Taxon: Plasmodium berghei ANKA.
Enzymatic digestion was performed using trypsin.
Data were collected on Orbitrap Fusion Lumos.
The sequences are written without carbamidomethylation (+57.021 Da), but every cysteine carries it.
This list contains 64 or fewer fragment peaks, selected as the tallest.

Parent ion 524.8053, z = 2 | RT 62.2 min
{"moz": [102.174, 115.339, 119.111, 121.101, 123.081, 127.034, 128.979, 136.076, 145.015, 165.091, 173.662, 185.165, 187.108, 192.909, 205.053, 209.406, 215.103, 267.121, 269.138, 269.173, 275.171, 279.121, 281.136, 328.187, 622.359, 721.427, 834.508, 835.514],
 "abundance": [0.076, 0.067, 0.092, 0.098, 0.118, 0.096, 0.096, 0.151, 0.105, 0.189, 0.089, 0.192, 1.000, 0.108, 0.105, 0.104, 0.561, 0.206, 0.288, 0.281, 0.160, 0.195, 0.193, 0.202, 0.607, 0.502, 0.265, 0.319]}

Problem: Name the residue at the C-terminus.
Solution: Lysine (K).

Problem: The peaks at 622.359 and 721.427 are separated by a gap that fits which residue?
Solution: The separation is 99.068, consistent with valine (V) at residue mass 99.068.

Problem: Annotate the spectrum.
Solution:
187.108	a2
215.103	b2
275.171	y2
328.187	b3
622.359	y5
721.427	y6
834.508	y7

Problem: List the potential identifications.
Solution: DVIVSFIQK, confident

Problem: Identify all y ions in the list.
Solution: y2, y5, y6 and y7.

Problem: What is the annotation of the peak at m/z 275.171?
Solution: The peak at m/z 275.171 comes from y2, that is, the last 2 residues (QK), charge 1+.